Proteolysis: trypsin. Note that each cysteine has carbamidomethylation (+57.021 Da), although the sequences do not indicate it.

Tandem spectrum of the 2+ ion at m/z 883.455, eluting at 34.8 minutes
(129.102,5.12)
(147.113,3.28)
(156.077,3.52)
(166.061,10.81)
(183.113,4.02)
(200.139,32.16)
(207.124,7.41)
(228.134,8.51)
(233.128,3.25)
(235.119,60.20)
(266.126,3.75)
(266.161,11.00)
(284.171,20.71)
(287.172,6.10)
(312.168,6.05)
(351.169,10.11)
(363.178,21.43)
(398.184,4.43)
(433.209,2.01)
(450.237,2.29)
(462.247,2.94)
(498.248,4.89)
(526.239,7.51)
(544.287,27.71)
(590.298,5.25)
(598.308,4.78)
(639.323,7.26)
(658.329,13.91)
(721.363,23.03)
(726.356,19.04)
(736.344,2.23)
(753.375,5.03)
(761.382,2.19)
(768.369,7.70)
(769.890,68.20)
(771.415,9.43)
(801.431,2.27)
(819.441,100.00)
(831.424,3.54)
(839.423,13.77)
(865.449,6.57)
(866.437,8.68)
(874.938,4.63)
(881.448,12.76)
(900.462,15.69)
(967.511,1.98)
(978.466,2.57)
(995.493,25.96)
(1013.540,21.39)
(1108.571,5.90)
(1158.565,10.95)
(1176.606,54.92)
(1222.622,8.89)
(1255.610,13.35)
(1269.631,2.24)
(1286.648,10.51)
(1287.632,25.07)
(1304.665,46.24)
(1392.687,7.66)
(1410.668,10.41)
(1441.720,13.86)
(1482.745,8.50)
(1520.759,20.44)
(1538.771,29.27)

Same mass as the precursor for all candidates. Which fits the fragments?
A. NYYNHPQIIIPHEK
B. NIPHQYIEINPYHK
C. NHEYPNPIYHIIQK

B.

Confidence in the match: confident, 99%
Ion assignments:
y1-H2O: 129.102
y1: 147.113
a2: 200.139
internal PH-CO: 207.124
b2: 228.134
internal PH: 235.119
internal HQ: 266.126
y2-H2O: 266.161
y2: 284.171
internal PHQ: 363.178
internal PYH: 398.184
b4: 462.247
b8^2: 498.248
internal PHQY: 526.239
y4: 544.287
b5: 590.298
internal PHQYI: 639.323
y5: 658.329
y11^2: 721.363
b6-NH3: 736.344
b6: 753.375
y12-NH3^2: 761.382
internal PHQYIE: 768.369
y12^2: 769.890
y6: 771.415
parent-NH3^2: 874.938
y7: 900.462
b8-NH3: 978.466
b8: 995.493
y8: 1013.540
b9: 1108.571
y9: 1176.606
b10: 1222.622
y10-H2O: 1286.648
y10-NH3: 1287.632
y10: 1304.665
y11: 1441.720
b12: 1482.745
y12-H2O: 1520.759
y12: 1538.771